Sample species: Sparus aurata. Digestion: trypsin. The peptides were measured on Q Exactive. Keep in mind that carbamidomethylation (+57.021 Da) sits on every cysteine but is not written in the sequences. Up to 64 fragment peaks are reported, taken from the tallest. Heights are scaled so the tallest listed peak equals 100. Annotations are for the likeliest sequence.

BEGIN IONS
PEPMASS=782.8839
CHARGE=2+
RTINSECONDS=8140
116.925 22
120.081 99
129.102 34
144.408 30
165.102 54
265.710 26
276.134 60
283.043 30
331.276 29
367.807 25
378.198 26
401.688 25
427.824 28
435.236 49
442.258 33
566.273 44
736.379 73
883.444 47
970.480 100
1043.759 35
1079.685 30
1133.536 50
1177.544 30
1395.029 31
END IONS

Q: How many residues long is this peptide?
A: It contains 13 residues.

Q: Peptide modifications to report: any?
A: No modifications to list.

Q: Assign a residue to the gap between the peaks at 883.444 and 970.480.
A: The difference is 87.036, which corresponds to serine (S), residue mass 87.032.

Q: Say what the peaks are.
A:
- 120.081: immonium F
- 129.102: a2
- 276.134: internal FQ
- 435.236: y3
- 566.273: y4
- 736.379: y6
- 883.444: y7
- 970.480: y8
- 1133.536: y9

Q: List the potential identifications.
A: GVFQYSFGLMPYR
Match probability: 99%